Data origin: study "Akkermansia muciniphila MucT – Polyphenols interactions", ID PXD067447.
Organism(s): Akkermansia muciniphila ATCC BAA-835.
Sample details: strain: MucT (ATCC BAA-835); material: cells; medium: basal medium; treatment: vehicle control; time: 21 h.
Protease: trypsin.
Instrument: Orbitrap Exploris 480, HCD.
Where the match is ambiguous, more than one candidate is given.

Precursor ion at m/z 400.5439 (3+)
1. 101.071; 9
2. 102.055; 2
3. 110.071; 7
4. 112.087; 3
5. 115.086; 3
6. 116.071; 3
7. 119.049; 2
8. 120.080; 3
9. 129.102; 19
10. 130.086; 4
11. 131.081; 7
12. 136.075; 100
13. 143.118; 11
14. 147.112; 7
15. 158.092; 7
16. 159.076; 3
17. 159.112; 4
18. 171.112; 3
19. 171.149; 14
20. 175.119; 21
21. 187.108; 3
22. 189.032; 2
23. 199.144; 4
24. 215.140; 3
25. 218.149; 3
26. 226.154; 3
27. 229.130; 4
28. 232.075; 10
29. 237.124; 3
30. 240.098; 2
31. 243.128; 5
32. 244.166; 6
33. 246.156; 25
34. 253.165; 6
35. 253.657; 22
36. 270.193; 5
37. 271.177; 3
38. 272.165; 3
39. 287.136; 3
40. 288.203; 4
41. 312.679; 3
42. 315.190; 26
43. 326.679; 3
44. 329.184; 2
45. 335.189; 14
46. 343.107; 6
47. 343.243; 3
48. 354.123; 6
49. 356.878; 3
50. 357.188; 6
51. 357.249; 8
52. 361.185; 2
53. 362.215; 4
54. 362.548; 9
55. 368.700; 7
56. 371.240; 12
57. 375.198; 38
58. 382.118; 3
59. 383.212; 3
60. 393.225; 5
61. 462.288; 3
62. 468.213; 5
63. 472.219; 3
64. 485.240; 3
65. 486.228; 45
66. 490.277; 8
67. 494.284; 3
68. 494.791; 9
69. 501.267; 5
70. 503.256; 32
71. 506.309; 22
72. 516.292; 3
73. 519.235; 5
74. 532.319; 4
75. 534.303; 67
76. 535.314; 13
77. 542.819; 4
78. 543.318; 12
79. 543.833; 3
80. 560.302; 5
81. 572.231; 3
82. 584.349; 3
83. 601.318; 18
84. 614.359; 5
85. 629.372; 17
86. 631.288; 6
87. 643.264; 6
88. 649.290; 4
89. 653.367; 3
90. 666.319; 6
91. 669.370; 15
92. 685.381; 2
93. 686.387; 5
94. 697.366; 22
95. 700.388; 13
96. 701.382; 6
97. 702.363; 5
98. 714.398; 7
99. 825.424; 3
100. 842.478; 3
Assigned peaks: 175.12 [y1], 246.16 [y2], 375.20 [y3], 503.26 [y4], 666.32 [y5], 270.19 [b2], 371.24 [b3], 534.30 [b4], 697.37 [b5], 825.42 [b6], 158.09 [y1-NH3], 229.13 [y2-NH3], 357.19 [y3-H2O], 486.23 [y4-NH3], 243.13 [y4-H2O 2+], 649.29 [y5-NH3], 253.17 [b2-NH3], 516.29 [b4-H2O], 343.24 [a3], 506.31 [a4], 669.37 [a5], 101.07 [immonium Q], 102.06 [immonium E], 112.09 [immonium R-NH3], 136.08 [immonium Y]
Best hit: LRTYYQEAR
ID confidence: 99%
Lower-ranked matches: none found
Formula: C53H82N16O16
Monoisotopic mass: 1198.6095 Da
Precursor mass error: +0.3 ppm
Order not shown by the fragments: L1-R2